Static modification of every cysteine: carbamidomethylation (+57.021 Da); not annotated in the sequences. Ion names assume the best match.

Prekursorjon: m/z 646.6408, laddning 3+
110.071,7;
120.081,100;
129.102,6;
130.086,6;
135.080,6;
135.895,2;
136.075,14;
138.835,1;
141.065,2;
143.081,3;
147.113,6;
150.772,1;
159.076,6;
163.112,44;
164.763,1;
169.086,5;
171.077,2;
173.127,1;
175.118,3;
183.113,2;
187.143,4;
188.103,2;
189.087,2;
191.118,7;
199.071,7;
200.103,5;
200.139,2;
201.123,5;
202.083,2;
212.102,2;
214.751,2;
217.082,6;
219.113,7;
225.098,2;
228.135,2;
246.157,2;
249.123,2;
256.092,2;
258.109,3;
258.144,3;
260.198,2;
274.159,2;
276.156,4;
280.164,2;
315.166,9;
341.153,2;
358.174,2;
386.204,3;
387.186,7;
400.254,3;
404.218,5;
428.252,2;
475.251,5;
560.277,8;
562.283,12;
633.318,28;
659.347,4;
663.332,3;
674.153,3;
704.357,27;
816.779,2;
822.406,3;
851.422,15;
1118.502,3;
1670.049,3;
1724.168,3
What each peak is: 120.081 [immonium F], 633.318 [y_6], 704.357 [y_7], 851.422 [y_8], 562.283 [y_5], 315.166 [b_3], 191.118 [FA-CO internal], 387.186 [y_3-NH3], 219.113 [FA internal], 199.071 [SE-H2O internal], 129.102 [y_1-H2O], 217.082 [SE internal], 147.113 [y_1], 130.086 [y_1-NH3], 159.076 [AS internal], 200.103 [AQ internal], 404.218 [y_3], 475.251 [y_4], 201.123 [b_2], 276.156 [y_2], 386.204 [y_3-H2O], 258.109 [QE internal], 258.144 [y_2-H2O], 143.081 [AA internal], 400.254 [a_4], 141.065 [AS-H2O internal], 228.135 [NL internal], 428.252 [b_4], 358.174 [ASAQ internal], 202.083 [SN internal], 200.139 [NL-CO internal], 189.087 [SE-CO internal], 183.113 [b_2-H2O], 173.127 [a_2]
Sequence: LSNLQEDASEFAASAQEK
Confidence: confident, 99%
Calculated monoisotopic mass: 1936.9014 Da
Explained intensity: 68%
Bond coverage: 11 of 17
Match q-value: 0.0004
Residues whose order the peaks leave open: L1-S2, Q5-E10

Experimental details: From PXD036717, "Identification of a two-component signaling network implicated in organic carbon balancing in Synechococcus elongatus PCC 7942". Derived from Synechococcus elongatus PCC 7942 = FACHB-805. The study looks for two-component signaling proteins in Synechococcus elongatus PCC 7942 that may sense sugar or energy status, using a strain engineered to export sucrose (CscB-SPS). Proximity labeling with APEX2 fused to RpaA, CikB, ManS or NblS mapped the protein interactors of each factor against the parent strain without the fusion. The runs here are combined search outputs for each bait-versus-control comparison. Protease: trypsin. Measurements were performed with Q Exactive as the instrument. Multiply charged fragments may be listed at their singly charged m/z, since the data were charge-deconvoluted.